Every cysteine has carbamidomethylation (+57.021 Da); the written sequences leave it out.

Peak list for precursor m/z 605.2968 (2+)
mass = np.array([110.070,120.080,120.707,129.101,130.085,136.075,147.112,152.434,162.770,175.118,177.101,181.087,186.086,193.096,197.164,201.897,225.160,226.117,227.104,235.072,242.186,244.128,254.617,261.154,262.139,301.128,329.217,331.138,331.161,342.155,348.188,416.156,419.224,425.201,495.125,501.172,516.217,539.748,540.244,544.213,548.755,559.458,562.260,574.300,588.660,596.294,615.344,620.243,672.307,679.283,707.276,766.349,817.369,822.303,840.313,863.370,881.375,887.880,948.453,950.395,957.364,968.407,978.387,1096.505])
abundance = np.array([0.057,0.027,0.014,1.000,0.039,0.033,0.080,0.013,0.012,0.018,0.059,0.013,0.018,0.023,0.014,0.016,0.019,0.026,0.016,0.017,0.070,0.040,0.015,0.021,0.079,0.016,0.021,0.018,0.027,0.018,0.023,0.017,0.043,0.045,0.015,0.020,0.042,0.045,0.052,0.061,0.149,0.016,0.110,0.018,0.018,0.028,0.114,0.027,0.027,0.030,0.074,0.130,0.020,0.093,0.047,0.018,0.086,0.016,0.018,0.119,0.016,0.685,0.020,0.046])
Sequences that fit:
1. IKSDGFHYDK [confident, 99%]
Calculated monoisotopic mass: 1208.5826 Da | Precursor error: -2.9 ppm | Cleavages seen: 8 of 9 | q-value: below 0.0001 | Organism: Flavobacterium johnsoniae | Stretches of unproven order: G5-F6
Peaks accounted for:
129.101: y1-H2O
968.407: y8
548.755: y9++
766.349: y6
950.395: y8-H2O
562.260: y4
881.375: y7
147.112: y1
262.139: y2
242.186: b2
110.070: Imm-H
540.244: y9-NH3++
1096.505: y9
425.201: y3
539.748: y9-H2O++
244.128: y2-H2O
130.085: y1-NH3
136.075: Imm-Y
596.294: parent-H2O++
331.161: internal-KSD
120.080: Imm-F
329.217: b3
225.160: b2-NH3
342.155: internal-GFH
948.453: b8
863.370: y7-H2O
416.156: internal-HYD
301.128: internal-HY

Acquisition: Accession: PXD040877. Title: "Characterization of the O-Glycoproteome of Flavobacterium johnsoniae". Sample species: Flavobacterium johnsoniae UW101. Sample conditions: strain: UW101; extract: SDS-PAGE gel bands, trypsin digest. Enzyme used for proteolysis: trypsin. Analysis was carried out on Orbitrap Fusion Lumos.